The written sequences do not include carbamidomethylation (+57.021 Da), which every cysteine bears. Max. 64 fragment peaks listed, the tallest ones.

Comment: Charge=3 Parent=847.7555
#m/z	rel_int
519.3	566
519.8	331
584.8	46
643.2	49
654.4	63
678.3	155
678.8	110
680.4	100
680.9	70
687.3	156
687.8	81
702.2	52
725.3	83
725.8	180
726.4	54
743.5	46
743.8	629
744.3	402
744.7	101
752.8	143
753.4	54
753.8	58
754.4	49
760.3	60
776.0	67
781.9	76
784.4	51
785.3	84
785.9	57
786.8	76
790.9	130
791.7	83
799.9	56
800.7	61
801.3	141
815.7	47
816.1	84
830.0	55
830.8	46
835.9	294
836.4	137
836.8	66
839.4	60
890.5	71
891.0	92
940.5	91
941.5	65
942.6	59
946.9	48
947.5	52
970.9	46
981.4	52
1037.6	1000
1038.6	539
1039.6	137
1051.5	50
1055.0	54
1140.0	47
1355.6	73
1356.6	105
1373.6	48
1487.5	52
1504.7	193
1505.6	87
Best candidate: QLNNLADSTEEGTMPPELVDVIR
Probability: 0.60
Alternatives: anything else, 0.40
Precursor neutral mass: 2540.245 Da
Peak annotations: [(519.3, "y9 2+"), (584.8, "y10 2+"), (654.4, "b6"), (678.3, "b13-H2O 2+"), (687.3, "b13 2+"), (743.8, "b14-H2O 2+"), (752.8, "b14 2+"), (801.3, "b15 2+"), (839.4, "b8-NH3"), (940.5, "y8"), (941.5, "y8 isotope"), (1037.6, "y9"), (1038.6, "y9 isotope"), (1355.6, "b13-H2O"), (1356.6, "b13-NH3"), (1373.6, "b13"), (1504.7, "b14"), (1505.6, "b14 isotope")]

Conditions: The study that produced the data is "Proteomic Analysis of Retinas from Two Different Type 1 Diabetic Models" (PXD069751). Species sampled: Mus musculus. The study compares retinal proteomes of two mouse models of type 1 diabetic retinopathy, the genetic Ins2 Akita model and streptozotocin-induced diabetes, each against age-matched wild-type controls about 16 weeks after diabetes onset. Sample details: material: retina. Digestion of the proteins employed trypsin. Peptides were fragmented with CID and the spectra were recorded on Orbitrap Eclipse. Fragments were measured at unit resolution, so match them within 0.5 m/z.